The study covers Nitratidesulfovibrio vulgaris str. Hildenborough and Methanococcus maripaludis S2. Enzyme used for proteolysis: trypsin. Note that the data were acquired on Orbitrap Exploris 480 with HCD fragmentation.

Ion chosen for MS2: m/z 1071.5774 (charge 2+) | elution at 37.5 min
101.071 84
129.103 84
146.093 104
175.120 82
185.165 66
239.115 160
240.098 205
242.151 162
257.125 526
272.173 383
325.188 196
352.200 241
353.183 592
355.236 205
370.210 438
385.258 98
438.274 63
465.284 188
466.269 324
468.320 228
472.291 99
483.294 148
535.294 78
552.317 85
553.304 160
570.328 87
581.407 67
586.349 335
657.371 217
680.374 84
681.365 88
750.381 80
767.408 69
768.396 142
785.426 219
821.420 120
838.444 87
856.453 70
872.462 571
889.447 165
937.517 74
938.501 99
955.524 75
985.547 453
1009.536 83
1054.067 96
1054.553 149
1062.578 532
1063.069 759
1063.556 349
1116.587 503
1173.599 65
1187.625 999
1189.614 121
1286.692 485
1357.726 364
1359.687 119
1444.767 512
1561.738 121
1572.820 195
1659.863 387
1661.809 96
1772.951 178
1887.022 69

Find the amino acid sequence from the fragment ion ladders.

Precursor m/z 1071.5774, charge 2+, neutral mass 2141.140 Da.

y series | from C-terminus | start H2O + H+ (19.018):
y1 175.120: +156.102 = R
y2 272.173: +97.053 = P
y3 385.258: +113.085 = L/I
y4 472.291: +87.033 = S
y6 657.371: +185.080 = a gap that could be A + N, or G + Q
y8 872.462: +215.091 = a gap that could be N + T, or Q + S
y9 985.547: +113.085 = L/I
y10 1116.587: +131.040 = M
y11 1187.625: +71.038 = A
y12 1286.692: +99.067 = V
y14 1444.767: +158.075 = a gap that could be A + S, or G + T
y15 1572.820: +128.053 = Q
y16 1659.863: +87.043 = S
y17 1772.951: +113.088 = L/I
End of the y ladder to MH+: 369.20 = a gap, left open

We read the b series from the N-terminus, starting from a proton (1.007):
b2 257.125: +256.118 = maybe Q + Q
b3 370.210: +113.085 = L/I
b4 483.294: +113.084 = L/I
b5 570.328: +87.034 = S
b7 785.426: +215.098 = a gap that could be N + T, or Q + S
b8 856.453: +71.027 = A
b9 955.524: +99.071 = V
b ion 1357.726: +402.202 = a gap, left open

Given the precursor mass, the b ion at 785.426 and the y ion at 1444.767 break bonds that are 87.04 apart: S
Given the precursor mass, the b ion at 1357.726 and the y ion at 872.462 break bonds that are 87.03 apart: S
Given the precursor mass, the b ion at 1357.726 and the y ion at 657.371 break bonds that are 128.06 apart: Q

The steps fix [256.118 Da]LLSQSAVAMLSQ[185.080 Da]SLPR, where a mass stands for residues that they leave open. Leu and Ile weigh the same, so both are written L.

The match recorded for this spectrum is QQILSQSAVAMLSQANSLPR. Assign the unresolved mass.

The gap of 256.118 is QQ, calculated 256.117.
The gap of 185.080 is AN, calculated 185.080.
Calculated mass 2141.126 Da; observed 2141.140 Da.

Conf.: very strong, 99%
Explained peaks: {"1187.625": "y11", "1063.069": "precursor-NH3²⁺", "353.183": "b3-NH3", "872.462": "y8", "1062.578": "precursor-H2O²⁺", "257.125": "b2", "1444.767": "y14", "1116.587": "y10", "1286.692": "y12", "985.547": "y9", "370.210": "b3", "1659.863": "y16", "272.173": "y2", "1357.726": "b13", "466.269": "b4-NH3", "352.200": "b3-H2O", "785.426": "b7", "657.371": "y6", "240.098": "b2-NH3", "1572.820": "y15", "465.284": "b4-H2O", "1772.951": "y17", "239.115": "b2-H2O", "553.304": "b5-NH3", "483.294": "b4", "768.396": "b7-NH3", "821.420": "y16-H2O²⁺", "938.501": "b9-NH3", "472.291": "y4", "385.258": "y3", "681.365": "b6-NH3", "838.444": "b8-H2O", "570.328": "b5", "552.317": "b5-H2O", "101.071": "a1", "680.374": "b6-H2O", "1009.536": "b10-NH3", "175.120": "y1", "955.524": "b9", "937.517": "b9-H2O", "856.453": "b8", "767.408": "b7-H2O"}
Probably mixed in: AAVILISDGEANVGMDPVTAAK, 2+, precursor 1071.56. Ions: b3 242.151, b4 355.236, b5 468.320, b6 581.407, y9 889.447, y12 1173.599